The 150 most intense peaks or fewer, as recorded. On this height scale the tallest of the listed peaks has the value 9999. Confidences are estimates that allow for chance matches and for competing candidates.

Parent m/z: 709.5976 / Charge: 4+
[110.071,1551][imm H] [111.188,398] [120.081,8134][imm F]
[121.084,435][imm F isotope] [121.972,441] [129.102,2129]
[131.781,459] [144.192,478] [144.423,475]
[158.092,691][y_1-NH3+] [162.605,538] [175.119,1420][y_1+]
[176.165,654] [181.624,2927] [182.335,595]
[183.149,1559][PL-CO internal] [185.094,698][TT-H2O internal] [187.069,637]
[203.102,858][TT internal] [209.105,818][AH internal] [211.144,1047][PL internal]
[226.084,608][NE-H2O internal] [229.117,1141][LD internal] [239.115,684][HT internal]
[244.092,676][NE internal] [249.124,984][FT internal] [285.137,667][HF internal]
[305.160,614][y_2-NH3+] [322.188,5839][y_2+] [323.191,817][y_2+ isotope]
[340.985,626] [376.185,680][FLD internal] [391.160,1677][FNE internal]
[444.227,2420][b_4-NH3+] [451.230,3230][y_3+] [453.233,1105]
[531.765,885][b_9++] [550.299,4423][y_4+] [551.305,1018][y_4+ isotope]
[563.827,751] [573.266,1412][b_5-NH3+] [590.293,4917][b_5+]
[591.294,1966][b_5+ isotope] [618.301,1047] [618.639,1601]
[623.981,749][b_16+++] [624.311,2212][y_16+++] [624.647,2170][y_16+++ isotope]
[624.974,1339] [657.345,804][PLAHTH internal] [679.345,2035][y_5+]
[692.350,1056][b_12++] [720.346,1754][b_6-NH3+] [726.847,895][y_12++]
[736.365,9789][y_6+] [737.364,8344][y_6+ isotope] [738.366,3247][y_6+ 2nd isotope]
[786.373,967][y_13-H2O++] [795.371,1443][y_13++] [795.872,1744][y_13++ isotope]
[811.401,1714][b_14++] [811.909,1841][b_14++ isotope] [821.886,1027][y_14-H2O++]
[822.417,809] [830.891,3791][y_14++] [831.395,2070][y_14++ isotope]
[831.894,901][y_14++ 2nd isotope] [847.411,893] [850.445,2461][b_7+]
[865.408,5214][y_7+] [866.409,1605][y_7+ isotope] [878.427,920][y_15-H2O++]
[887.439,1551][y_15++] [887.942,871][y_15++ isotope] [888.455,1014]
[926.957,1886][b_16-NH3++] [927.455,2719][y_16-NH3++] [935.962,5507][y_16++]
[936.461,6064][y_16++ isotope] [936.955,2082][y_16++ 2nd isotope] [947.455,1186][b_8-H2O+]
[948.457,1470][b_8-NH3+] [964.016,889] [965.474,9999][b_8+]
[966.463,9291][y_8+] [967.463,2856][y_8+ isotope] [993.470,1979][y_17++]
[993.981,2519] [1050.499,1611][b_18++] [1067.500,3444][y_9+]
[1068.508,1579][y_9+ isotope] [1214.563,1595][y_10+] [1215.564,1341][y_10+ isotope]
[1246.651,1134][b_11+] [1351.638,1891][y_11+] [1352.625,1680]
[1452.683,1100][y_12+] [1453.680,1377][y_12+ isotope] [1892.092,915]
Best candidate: KAFNEFLDPLAHTHFTTEGEVEFR, probability 99%
Observed mass: 2834.361 Da

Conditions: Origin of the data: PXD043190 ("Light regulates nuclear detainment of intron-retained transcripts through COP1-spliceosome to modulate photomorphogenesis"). The sample comes from Arabidopsis thaliana. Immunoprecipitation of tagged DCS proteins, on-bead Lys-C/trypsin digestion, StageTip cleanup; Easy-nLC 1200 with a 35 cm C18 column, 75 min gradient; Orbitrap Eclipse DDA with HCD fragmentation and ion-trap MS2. Conditions of this sample: genotype: DCS3 overexpression (HA tag); treatment: immunoprecipitation bait DCS3 (HA tag). Protease for the digest: trypsin. The data were collected using HCD fragmentation.